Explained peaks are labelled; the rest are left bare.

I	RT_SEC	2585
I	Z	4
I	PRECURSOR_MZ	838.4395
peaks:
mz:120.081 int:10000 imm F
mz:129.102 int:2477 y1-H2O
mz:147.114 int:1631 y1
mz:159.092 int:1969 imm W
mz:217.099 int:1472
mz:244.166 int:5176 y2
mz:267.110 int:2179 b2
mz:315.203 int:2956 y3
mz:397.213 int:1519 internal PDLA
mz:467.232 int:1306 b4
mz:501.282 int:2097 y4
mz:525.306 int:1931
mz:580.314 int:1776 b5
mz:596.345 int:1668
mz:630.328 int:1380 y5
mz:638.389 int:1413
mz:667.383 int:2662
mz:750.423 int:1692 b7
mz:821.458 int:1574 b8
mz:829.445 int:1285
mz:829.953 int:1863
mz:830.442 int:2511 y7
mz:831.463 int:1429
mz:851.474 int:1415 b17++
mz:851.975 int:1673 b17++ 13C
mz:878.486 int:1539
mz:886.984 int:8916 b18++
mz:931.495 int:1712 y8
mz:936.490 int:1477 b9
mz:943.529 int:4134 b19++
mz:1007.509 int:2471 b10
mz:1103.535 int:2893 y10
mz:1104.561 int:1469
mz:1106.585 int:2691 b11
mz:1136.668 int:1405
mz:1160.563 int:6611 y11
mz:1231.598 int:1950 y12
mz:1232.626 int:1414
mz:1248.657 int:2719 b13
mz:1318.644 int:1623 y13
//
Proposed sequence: EHTVIGLADAVAAKPDLAIFSAGGDTSLEWAPK
ID confidence: 98%
Also possible: -
Modified residues: none
Formula: C151H236N38O48
Precursor error: +2.8 ppm
Share of listed intensity explained: 80%
Cleavages seen: 23 of 32
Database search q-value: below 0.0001
Protein: Aspartate-semialdehyde dehydrogenase (asd, F0RG43)
Location: 49-81
Organism: Cellulophaga lytica

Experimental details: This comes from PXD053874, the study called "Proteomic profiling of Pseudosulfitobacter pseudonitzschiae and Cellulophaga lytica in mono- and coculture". Organisms in this study: Cellulophaga lytica and Pseudosulfitobacter pseudonitzschiae. Sample details: material: cells from agar colonies; medium: RMAR agar (1.2% agar). Cleavage enzyme: trypsin. Tandem mass spectra were obtained on Orbitrap Exploris 480 by means of HCD fragmentation.